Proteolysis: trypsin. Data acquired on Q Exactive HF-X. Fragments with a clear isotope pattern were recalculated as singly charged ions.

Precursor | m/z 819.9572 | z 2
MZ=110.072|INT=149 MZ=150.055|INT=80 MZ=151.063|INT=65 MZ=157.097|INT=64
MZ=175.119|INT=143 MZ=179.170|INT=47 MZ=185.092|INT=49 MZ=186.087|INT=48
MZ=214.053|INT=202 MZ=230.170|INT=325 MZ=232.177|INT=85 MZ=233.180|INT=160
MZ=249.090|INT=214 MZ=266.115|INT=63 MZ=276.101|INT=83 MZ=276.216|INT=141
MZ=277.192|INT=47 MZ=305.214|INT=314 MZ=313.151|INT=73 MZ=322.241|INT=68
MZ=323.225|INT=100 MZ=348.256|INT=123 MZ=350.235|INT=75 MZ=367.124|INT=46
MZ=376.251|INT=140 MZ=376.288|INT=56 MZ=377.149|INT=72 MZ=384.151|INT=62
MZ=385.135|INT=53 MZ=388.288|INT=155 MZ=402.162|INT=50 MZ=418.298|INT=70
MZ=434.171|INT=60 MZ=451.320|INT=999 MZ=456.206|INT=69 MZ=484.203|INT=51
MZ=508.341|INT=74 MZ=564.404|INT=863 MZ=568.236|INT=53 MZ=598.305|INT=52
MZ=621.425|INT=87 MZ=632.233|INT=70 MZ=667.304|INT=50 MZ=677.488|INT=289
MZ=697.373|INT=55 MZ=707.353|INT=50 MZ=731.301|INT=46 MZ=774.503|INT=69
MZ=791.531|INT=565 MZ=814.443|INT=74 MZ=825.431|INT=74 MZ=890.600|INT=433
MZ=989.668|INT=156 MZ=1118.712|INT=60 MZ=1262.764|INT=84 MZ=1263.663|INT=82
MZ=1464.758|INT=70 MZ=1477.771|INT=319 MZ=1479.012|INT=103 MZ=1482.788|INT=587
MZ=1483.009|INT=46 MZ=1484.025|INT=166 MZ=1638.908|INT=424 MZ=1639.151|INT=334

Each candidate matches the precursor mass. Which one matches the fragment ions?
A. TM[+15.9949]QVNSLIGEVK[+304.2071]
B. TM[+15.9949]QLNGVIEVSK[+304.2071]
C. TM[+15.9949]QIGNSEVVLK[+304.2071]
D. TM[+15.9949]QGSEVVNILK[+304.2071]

D = TM[+15.9949]QGSEVVNILK[+304.2071].

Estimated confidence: 99%
Assigned peaks: 185.092 = b(2)-64, 186.087 = int. QG, 249.090 = b(2), 276.101 = int. M[+15.9949]Q, 305.214 = intact tag, 313.151 = b(3)-64, 377.149 = b(3), 402.162 = int. QGSE, 434.171 = b(4), 451.320 = y(1), 564.404 = y(2), 632.233 = b(6)-18, 677.488 = y(3), 731.301 = b(7)-18, 774.503 = y(4)-17, 791.531 = y(4), 890.600 = y(5), 989.668 = y(6), 1118.712 = y(7), 1262.764 = y(9), 1638.908 = precursor